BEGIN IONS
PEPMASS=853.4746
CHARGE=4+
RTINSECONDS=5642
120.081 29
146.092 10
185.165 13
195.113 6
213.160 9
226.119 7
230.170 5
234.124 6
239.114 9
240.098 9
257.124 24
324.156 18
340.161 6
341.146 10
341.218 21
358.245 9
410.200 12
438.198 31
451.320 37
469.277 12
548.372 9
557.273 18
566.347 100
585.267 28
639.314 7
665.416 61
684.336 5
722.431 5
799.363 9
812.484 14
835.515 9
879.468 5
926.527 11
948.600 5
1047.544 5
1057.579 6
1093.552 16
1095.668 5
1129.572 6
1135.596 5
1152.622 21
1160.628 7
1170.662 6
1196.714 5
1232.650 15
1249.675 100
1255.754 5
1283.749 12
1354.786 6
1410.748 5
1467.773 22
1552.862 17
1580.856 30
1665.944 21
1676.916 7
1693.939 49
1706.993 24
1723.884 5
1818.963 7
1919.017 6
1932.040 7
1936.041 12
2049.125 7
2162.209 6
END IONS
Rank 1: LVQQPQNASTFINRPALGILPPENFVDK[+304.2071] - 0.90
PTMs: a TMTpro tag on K28; Formula: C149[13C]7H249N39[15N]2O44; Precursor error: +0.3 ppm; Backbone bonds with an ion: 13 of 27; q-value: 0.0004; Protein match: 4-aminobutyrate aminotransferase, mitochondrial (Abat, P50554); Location: 115-142; Stretches of unproven order: L1-V2, P5-A8, S9-G18, P22-E23
Explained peaks: 566.35 (y2), 1249.68 (y8), 665.42 (y3), 451.32 (y1), 438.20 (internal-PPEN), 120.08 (imm F), 585.27 (internal-PPENF), 257.12 (internal-QQ), 1152.62 (y7), 341.22 (b3), 324.16 (internal-PPE), 1232.65 (y8-17), 812.48 (y4), 185.17 (a2), 1936.04 (b18), 469.28 (b4), 926.53 (y5), 341.15 (internal-PEN), 213.16 (b2), 2049.13 (b19), 226.12 (internal-QP), 195.11 (internal-PP), 2162.21 (b20), 1919.02 (b18-17), 340.16 (internal-PQN), 684.34 (internal-PPENFV), 879.47 (b8), 1135.60 (y7-17)

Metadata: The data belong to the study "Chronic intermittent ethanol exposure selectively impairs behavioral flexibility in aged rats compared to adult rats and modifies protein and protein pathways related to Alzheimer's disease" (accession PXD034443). The sample derives from Rattus norvegicus. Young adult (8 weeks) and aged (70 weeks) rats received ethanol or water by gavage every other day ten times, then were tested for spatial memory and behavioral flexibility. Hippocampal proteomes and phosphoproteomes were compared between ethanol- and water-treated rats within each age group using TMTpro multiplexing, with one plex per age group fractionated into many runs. Recorded for this sample: material: hippocampus; time: young adult (8 weeks old at start); tmt mix: ethanol gavage and water gavage rats; fraction: 6. Digestion of the proteins employed trypsin. MS instrument: Q Exactive HF.